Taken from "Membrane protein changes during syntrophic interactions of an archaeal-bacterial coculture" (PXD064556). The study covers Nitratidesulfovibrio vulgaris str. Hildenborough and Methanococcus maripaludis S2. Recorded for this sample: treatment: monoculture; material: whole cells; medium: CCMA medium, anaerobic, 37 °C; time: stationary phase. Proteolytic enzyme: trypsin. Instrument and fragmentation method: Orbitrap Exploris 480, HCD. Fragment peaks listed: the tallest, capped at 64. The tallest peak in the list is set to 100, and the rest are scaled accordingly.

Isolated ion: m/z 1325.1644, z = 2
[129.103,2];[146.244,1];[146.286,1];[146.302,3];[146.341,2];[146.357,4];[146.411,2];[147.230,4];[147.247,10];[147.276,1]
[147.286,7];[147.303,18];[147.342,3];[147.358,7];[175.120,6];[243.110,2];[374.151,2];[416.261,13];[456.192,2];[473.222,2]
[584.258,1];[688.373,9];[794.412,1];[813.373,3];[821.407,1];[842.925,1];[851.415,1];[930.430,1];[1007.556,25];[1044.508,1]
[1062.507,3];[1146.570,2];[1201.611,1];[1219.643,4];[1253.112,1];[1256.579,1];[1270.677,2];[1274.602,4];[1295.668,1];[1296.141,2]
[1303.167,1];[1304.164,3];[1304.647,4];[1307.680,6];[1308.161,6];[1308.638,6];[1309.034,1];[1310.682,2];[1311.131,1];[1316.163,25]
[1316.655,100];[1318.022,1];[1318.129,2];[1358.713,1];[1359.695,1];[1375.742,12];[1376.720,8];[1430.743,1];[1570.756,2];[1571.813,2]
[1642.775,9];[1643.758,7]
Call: QNMVQFSINPDRPDYLSVEGLAR 90%
Formula: C115H181N33O37S
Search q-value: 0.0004
Order taken from the database: Q1-N2, Q5-N9, P10-D11, P13-D14, Y15-E19, G20-A22
Peak annotations: 175.120 = y1, 243.110 = b2, 374.151 = b3, 416.261 = y4, 456.192 = b4-NH3, 473.222 = b4, 584.258 = b5-NH3, 688.373 = y12^2, 794.412 = y14^2, 813.373 = b14-NH3^2, 842.925 = y15-NH3^2, 1007.556 = y9, 1044.508 = b9-H2O, 1062.507 = b9, 1201.611 = y11-H2O, 1219.643 = y11, 1256.579 = b11-H2O, 1274.602 = b11, 1316.163 = p-H2O^2, 1316.655 = p-NH3^2, 1358.713 = y12-NH3, 1375.742 = y12, 1642.775 = b14